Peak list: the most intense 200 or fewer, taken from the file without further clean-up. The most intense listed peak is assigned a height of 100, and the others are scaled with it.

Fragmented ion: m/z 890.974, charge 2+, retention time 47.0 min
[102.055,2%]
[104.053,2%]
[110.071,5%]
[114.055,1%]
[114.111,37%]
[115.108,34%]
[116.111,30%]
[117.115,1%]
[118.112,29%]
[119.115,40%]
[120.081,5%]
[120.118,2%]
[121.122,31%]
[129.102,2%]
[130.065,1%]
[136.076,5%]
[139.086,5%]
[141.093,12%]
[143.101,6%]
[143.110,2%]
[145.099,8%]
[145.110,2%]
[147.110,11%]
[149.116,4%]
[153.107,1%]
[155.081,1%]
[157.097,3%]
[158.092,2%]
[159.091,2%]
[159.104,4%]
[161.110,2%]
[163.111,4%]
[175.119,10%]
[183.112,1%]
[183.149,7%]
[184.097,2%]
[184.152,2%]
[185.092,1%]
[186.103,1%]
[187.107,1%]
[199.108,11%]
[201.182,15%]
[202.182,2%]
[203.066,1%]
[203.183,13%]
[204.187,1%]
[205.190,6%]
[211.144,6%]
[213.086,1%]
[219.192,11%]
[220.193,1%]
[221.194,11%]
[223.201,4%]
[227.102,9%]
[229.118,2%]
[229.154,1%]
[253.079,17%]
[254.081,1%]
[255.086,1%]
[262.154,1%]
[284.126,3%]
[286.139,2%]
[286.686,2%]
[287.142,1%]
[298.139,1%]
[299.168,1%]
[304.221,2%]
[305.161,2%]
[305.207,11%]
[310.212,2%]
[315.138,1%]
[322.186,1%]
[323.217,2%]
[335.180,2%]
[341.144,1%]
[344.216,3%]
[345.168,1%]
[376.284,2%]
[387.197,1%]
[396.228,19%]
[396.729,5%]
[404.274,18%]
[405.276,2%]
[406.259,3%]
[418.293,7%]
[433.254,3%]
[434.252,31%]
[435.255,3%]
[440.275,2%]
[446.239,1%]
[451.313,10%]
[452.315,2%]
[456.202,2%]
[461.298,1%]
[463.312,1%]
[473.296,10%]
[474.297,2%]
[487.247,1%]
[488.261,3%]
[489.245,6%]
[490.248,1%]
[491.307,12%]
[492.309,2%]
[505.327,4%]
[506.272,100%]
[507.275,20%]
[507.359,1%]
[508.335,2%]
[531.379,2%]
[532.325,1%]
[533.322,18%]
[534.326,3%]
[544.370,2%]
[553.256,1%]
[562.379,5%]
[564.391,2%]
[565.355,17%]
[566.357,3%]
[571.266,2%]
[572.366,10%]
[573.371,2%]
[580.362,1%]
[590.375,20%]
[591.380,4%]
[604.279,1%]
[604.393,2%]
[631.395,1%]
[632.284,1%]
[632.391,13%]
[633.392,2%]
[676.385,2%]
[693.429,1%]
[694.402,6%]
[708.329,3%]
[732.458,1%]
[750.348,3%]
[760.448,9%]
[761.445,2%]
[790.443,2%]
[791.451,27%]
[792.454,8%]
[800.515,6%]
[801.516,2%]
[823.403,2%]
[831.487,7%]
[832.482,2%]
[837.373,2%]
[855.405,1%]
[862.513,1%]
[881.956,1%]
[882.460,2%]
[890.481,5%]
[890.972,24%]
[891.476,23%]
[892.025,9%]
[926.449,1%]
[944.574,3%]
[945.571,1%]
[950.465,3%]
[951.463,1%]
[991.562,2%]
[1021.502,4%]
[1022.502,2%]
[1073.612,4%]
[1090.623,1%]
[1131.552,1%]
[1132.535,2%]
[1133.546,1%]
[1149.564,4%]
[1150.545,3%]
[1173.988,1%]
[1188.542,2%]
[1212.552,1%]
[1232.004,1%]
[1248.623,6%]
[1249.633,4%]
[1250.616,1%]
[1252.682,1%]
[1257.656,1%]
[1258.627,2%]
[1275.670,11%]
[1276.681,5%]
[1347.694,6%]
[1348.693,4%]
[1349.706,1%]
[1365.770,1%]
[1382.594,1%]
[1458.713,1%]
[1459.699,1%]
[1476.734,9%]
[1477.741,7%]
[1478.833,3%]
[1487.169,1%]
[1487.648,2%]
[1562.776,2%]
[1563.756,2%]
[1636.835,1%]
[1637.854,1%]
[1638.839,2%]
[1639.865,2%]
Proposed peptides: {"[+304.2054]-EVVQALESDPSFR": "99%"}
Modifications: an iTRAQ 8-plex tag on the N-terminus
Formula: C71[13C]7H125N20[15N]O26
Matched intensity: 50%
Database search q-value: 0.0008
From protein: NUCB1-like N-terminal domain-containing protein (C7M84_011157, A0A423T225)
Residues: 58-70
Organism: Penaeus vannamei
Residues whose order the peaks leave open: S8-D9, P10-S11
Annotation: immonium E (102.055) | tag reporter (114.111) | tag reporter (115.108) | tag reporter (116.111) | tag reporter (117.115) | tag reporter (118.112) | tag reporter (119.115) | tag reporter (120.118) | tag reporter (121.122) | y1-NH3 (158.092) | y1 (175.119) | y2-NH3 (305.161) | y2 (322.186) | a1 (406.259) | b1 (434.252) | b1 iso1 (435.255) | y4-H2O (488.261) | y4-NH3 (489.245) | y4-NH3 iso1 (490.248) | a2 (505.327) | y4 (506.272) | y4 iso1 (507.275) | b2 (533.322) | b2 iso1 (534.326) | y5-NH3 (604.279) | a3 (604.393) | b3 (632.391) | b3 iso1 (633.392) | y6 (708.329) | a4 (732.458) | b4 (760.448) | b4 iso1 (761.445) | b5 (831.487) | y7 (837.373) | parent-H2O(2+) (881.956) | parent-NH3(2+) (882.460) | parent(2+) (890.972) | parent(2+) iso1 (891.476) | b6 (944.574) | b6 iso1 (945.571) | y8 (950.465) | y8 iso1 (951.463) | y9 (1021.502) | y9 iso1 (1022.502) | b7 (1073.612) | y10-H2O (1131.552) | y10-NH3 (1132.535) | y10-NH3 iso1 (1133.546) | y10 (1149.564) | y11 (1248.623) | y11 iso1 (1249.633) | b9-H2O (1257.656) | b9 (1275.670) | b9 iso1 (1276.681) | y12 (1347.694) | y12 iso1 (1348.693) | y12 iso2 (1349.706)

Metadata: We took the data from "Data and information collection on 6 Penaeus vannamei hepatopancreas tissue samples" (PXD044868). Organism: Penaeus vannamei. Recorded for this sample: material: hepatopancreas; treatment: white spot syndrome virus infection; time: 12 h post infection. Protease: trypsin. The mass spectrometer was Q Exactive HF.